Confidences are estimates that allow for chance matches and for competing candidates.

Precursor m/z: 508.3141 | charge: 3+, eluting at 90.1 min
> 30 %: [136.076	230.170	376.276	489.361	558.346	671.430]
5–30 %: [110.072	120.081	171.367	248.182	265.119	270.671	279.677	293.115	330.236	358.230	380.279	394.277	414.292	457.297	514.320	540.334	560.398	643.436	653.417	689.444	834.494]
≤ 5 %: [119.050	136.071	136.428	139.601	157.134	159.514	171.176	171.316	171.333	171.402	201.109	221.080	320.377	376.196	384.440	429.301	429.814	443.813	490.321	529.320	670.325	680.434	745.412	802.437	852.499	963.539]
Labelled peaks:
mz,ion
136.076,immonium Y
230.170,whole tag
265.119,int(YE-CO)
293.115,int(YE)
330.236,a1
358.230,b1
376.276,y1
429.301,a2
457.297,b2
489.361,y2
540.334,b3-H2O
558.346,b3
560.398,y3
643.436,a4
653.417,b4-H2O
671.430,b4
689.444,y4
834.494,b5
852.499,y5
963.539,b6
Ranked matches:
1. (tmt)-QVTLYEALK(tmt) (confidence 99%)
Mods: a TMT 6/10/11-plex tag on the N-terminus and a TMT 6/10/11-plex tag on K9
Precursor error: +2.1 ppm
Matched intensity: 73%
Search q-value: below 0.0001
Organism: Homo sapiens

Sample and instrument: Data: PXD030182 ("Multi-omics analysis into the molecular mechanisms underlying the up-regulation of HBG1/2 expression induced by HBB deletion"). Organism of origin: Homo sapiens. The sample: strain: HUDEP2; material: cells; mixed conditions: wild type and HBB knockout. Enzymatic digestion was performed using trypsin. Instrument: LTQ Orbitrap (fragmentation by HCD).